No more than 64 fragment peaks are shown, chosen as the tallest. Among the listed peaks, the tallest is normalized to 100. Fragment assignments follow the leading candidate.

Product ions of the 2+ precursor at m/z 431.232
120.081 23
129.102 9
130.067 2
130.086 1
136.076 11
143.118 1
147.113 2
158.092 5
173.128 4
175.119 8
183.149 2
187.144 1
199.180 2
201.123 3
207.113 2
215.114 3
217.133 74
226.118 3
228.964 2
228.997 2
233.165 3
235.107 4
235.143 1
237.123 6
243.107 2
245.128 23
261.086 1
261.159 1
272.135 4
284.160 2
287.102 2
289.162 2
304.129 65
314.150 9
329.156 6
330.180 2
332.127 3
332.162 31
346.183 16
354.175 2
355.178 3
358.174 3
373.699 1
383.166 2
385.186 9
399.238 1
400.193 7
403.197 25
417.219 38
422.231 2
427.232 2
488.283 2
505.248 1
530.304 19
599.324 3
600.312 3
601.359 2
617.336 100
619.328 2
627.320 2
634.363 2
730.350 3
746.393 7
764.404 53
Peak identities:
- 175.119: y1 +R
- 289.162: y3 +GG
- 346.183: y4 +G
- 417.219: y5 +A
- 530.304: y6 +I
- 617.336: y7 +S
- 764.404: y8 +F
- 245.128: b2 +PF
- 332.162: b3 +S
- 158.092: y1-NH3
- 215.114: y2-NH3
- 272.135: y3-NH3
- 329.156: y4-NH3
- 400.193: y5-NH3
- 599.324: y7-H2O
- 600.312: y7-NH3
- 746.393: y8-H2O
- 373.699: y8-H2O^2+
- 314.150: b3-H2O
- 427.232: b4-H2O
- 217.133: a2
- 422.231: precursor-H2O^2+
- 173.128: internal SI-CO
- 201.123: internal SI
- 207.113: internal FS-CO
- 235.107: internal FS
- 243.107: internal AGGG
- 120.081: immonium F
Peptide call: PFSIAGGGR (very strong)
Molecular formula: C38H60N12O11 | Theoretical neutral mass: 860.4505 Da | Backbone bonds with an ion: 7 of 8 | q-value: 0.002 | Observed mass: 860.449 Da | Specificity: one end was not made by the enzyme | Order not shown by the fragments: none

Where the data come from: The sample: organism: Metallosphaera javensis and Candidatus Micrarchaeota ARM-1; material: whole cells; treatment: co-culture with symbiont ARM-1. Digestion was done with trypsin. The instrument was Orbitrap Exploris 480, and the fragmentation method was HCD.